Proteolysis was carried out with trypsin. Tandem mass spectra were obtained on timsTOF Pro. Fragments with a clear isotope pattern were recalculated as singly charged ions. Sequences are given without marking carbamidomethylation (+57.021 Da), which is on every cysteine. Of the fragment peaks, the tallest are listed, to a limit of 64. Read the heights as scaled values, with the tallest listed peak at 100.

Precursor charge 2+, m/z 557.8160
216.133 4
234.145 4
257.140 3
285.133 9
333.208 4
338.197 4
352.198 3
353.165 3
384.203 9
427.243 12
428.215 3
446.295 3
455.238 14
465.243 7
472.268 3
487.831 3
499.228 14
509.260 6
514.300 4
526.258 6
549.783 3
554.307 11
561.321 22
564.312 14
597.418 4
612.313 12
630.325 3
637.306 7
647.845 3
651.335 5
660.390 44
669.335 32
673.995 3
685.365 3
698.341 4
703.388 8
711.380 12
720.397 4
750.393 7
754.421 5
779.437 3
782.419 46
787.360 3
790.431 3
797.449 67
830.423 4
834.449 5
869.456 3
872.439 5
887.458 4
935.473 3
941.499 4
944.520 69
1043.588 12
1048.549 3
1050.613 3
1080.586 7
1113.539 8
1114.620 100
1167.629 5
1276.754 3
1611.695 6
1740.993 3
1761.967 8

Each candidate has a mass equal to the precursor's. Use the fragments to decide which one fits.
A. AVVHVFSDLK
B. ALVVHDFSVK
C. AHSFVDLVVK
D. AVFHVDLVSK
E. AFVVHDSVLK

The peptide is AVFHVDLVSK (D). Matching the b and y ions to the spectrum gives 3 for A, 4 for B, 2 for C, 12 for D and 7 for E.

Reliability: 0.99
Assigned peaks:
mz,ion
216.133,y(2)-H2O
234.145,y(2)
257.140,int(FH-CO)
285.133,int(FH)
333.208,y(3)
384.203,int(VFH)
427.243,a(4)
446.295,y(4)
455.238,b(4)
465.243,int(HVDL)
499.228,int(FHVD)
554.307,b(5)
561.321,y(5)
660.390,y(6)
669.335,b(6)
754.421,a(7)
779.437,y(7)-H2O
782.419,b(7)
797.449,y(7)
944.520,y(8)
1043.588,y(9)
1114.620,precursor